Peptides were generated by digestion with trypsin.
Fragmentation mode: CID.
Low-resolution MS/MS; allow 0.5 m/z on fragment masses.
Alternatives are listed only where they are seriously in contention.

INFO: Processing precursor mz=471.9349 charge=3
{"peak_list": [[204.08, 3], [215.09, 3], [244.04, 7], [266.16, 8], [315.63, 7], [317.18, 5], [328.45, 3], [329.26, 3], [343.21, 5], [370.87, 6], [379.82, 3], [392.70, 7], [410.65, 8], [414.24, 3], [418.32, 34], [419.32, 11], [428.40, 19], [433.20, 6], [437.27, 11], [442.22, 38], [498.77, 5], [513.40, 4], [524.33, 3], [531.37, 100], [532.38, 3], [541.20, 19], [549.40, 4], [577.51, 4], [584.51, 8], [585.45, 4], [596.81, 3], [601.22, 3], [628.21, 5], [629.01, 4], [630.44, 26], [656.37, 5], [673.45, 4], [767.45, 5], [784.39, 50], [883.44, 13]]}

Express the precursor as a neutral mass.
In daltons, 1412.783, from (m/z − 1.00728) × 3.

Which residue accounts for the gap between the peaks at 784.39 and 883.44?
For a gap of 99.05, the match is valine (V), with residue mass 99.07.

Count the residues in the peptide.
13 amino acid residues.

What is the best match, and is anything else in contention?
1. VNDIVDQVITIGK | near certain, 99%

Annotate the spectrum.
{"y2 +GK": 204.08, "y3 +I": 317.18, "y4 +T": 418.32, "y5 +I": 531.37, "y5 2+": 266.16, "y6 +V": 630.44, "y6 2+": 315.63, "y7 2+ +Q": 379.82, "y8 2+ +D": 437.27, "b5": 541.20, "b6 +D": 656.37, "b7 +Q": 784.39, "b7 2+": 392.70, "b8 +V": 883.44, "b9 2+ +I": 498.77, "b10 2+ +T": 549.40, "y8-H2O 2+": 428.40, "b5-NH3": 524.33, "b8-H2O 2+": 433.20, "b11-H2O 2+": 596.81, "a4": 414.24, "b4 or b8 2+": 442.22, "y4 isotope": 419.32, "y5 isotope": 532.38}

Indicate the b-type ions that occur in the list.
b5, b6, b7, b8, b9 and b10.

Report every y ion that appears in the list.
y2, y3, y4, y5, y6, y7 and y8.